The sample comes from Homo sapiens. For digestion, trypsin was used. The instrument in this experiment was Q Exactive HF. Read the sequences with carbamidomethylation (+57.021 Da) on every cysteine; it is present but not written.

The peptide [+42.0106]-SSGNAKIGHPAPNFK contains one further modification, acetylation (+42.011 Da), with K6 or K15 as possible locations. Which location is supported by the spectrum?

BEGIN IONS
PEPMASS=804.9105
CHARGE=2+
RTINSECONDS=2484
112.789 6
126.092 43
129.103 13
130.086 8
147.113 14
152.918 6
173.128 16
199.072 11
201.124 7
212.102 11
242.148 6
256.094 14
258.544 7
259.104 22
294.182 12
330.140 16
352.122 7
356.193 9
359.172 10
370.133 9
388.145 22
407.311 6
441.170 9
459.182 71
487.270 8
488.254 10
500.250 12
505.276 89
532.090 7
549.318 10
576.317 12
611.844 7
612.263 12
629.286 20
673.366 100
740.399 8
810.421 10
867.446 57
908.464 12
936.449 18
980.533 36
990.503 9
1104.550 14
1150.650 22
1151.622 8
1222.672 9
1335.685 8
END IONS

Ion(s) y4 at 505.276, y6 at 673.366 and y8 at 867.446: match for K6, no match for K15. K6 is the modified position, so the peptide reads [+42.0106]-SSGNAK[+42.0106]IGHPAPNFK.

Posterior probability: 99%
Fragment ions: 673.366 is y6, 505.276 is y4, 459.182 is b5, 867.446 is y8, 126.092 is immonium K(ac)-NH3, 980.533 is y9, 388.145 is b4, 1150.650 is y10, 259.104 is internal-SGN, 629.286 is b6, 936.449 is b9, 330.140 is internal-SGNA, 1104.550 is b11, 256.094 is b3-H2O, 147.113 is y1, 129.103 is y1-H2O, 576.317 is y5, 908.464 is a9, 294.182 is y2, 612.263 is b6-NH3, 199.072 is b2-H2O, 212.102 is internal-PN, 488.254 is y4-NH3, 359.172 is internal-PNF, 810.421 is y7, 356.193 is internal-NAK[+42.0106], 441.170 is b5-H2O, 370.133 is b4-H2O, 130.086 is y1-NH3, 740.399 is y14 2+, 242.148 is internal-AK[+42.0106]